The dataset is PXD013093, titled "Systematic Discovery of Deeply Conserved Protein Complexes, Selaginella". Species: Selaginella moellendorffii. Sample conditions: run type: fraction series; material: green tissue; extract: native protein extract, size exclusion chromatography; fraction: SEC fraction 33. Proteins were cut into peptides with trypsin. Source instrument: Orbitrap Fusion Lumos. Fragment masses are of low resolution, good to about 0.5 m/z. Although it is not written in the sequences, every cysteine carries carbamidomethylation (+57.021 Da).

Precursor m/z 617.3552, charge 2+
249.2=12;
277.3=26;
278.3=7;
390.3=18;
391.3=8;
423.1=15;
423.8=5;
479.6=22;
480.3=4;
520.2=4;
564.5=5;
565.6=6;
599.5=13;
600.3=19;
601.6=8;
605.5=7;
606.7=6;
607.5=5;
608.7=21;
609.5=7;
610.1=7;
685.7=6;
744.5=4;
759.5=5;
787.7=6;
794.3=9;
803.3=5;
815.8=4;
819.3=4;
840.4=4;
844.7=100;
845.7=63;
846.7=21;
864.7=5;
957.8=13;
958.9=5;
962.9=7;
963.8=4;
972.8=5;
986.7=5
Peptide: LYIPGSLAFPR [0.90]
Calculated mass: 1232.6917 Da
Matched intensity: 64%
From protein: peptidylprolyl isomerase (SELMODRAFT_103854, D8RR83)
Taxon: Selaginella moellendorffii
Measured neutral mass: 1232.696 Da
Labelled peaks:
a2+: 249.2
b2+: 277.3
b3+: 390.3
y8++: 423.1
y9++: 479.6
prec-H2O++: 608.7
b7+: 744.5
a8+: 787.7
b8+: 815.8
y8+: 844.7
y8+ M+1: 845.7
y9+: 957.8
y9+ M+1: 958.9
b9+: 962.9
b9+ M+1: 963.8